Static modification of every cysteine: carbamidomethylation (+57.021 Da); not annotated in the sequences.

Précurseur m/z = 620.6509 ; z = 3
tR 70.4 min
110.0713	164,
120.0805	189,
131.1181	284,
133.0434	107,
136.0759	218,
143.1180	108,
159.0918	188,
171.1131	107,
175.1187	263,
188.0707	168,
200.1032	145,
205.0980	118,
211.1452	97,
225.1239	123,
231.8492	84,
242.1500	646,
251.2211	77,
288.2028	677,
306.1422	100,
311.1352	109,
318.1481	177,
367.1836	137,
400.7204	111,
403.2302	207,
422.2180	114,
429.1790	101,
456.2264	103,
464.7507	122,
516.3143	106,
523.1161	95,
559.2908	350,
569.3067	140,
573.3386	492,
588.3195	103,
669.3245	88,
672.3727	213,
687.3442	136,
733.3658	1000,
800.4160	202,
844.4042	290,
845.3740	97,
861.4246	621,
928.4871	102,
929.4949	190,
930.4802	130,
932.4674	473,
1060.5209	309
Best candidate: LQLGM[+15.9949]LQQAQCGLDLR
Probability: 99%
Modified residues: oxidation on M5; Chemical formula: C77H134N24O25S2; Monoisotopic mass: 1858.9393 Da; Precursor mass error: -4.5 ppm; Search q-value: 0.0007; Residues the ladder does not order: L1-Q2, L3-M5
Peak annotations: immonium C(cam) at 133.0434, LG-CO internal at 143.1180, LG internal at 171.1131, y1 at 175.1187, QA internal at 200.1032, b2-NH3 at 225.1239, b2 at 242.1500, y2 at 288.2028, LGM[+15.9949] internal at 318.1481, y6²⁺ at 367.1836, y3 at 403.2302, y4 at 516.3143, b5 at 559.2908, y5 at 573.3386, b6 at 672.3727, y6 at 733.3658, y7-NH3 at 844.4042, y7 at 861.4246, b8 at 928.4871, precursor²⁺ at 930.4802, y8 at 932.4674, y9 at 1060.5209

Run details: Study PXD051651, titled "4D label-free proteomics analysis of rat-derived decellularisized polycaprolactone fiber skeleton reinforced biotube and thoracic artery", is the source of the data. organism=Rattus norvegicus. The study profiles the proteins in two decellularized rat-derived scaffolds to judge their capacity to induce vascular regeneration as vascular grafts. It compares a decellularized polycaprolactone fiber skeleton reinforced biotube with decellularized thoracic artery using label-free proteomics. The sample: material: decellularized polycaprolactone fiber reinforced biotube. Digest: trypsin. Instrument and fragmentation method: Orbitrap Fusion, HCD.